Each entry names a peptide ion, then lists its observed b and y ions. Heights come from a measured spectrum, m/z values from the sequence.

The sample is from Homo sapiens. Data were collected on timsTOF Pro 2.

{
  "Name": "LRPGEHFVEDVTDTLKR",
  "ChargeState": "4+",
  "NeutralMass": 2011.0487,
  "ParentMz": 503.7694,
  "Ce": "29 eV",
  "peaks": [[590.791, 999, "b10++"], [517.346, 891, "y4"], [733.420, 862, "y6"], [416.298, 813, "y3"], [690.368, 783, "b6"], [345.688, 715, "b6++"], [419.222, 666, "b7++"], [468.756, 578, "b8++"], [640.325, 568, "b11++"], [632.373, 558, "y5"], [748.362, 558, "b13++"], [1076.558, 480, "y9"], [303.214, 431, "y2"], [553.309, 401, "b5"], [832.489, 353, "y7"], [367.214, 343, "y6++"], [533.277, 255, "b9++"], [424.267, 225, "b4"], [837.437, 225, "b7"], [1180.575, 215, "b10"], [947.516, 196, "y8"], [270.192, 118, "b2"], [538.783, 108, "y9++"]]
}

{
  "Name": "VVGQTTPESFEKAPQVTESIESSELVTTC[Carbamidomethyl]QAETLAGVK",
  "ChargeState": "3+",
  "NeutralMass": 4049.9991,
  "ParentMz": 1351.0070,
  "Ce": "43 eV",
  "peaks": [[1065.042, 999, "b20++"], [1303.653, 878, "b12"], [1339.166, 742, "y25++"], [788.451, 607, "y8"], [374.240, 567, "y4"], [1387.193, 459, "b26++"], [1437.716, 446, "b27++"], [1438.732, 364, "y27++"], [1177.588, 324, "y11"], [717.414, 310, "y7"], [1278.636, 283, "y12"], [1076.541, 230, "y10"], [1374.690, 149, "b13"], [1619.831, 149, "y15"], [1216.595, 135, "b23++"]]
}

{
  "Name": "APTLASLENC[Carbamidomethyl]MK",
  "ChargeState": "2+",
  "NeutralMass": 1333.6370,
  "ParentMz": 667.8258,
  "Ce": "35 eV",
  "peaks": [[438.184, 999, "y3"], [1065.507, 801, "y9"], [552.227, 489, "y4"], [681.269, 489, "y5"], [270.145, 468, "b3"], [454.266, 458, "b5"], [783.425, 427, "b8"], [1166.554, 364, "y10"], [952.423, 354, "y8"], [383.229, 302, "b4"], [881.386, 219, "y7"], [794.354, 135, "y6"]]
}

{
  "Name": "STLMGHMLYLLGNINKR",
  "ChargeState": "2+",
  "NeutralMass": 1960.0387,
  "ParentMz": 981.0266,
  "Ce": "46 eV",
  "peaks": [[871.416, 999, "b8"], [302.171, 842, "b3"], [1147.564, 842, "b10"], [1334.761, 627, "y11"], [701.405, 450, "y6"], [1203.721, 450, "y10"], [417.257, 411, "y3"], [627.292, 411, "b6"], [530.341, 215, "y4"], [758.332, 196, "b7"], [1090.637, 196, "y9"]]
}

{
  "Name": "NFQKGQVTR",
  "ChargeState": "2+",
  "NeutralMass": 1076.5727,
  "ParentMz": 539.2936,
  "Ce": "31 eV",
  "peaks": [[703.352, 999, "b6"], [560.315, 666, "y5"], [375.235, 594, "y3"], [503.294, 351, "y4"], [276.167, 216, "y2"], [688.410, 216, "y6"], [816.469, 198, "y7"]]
}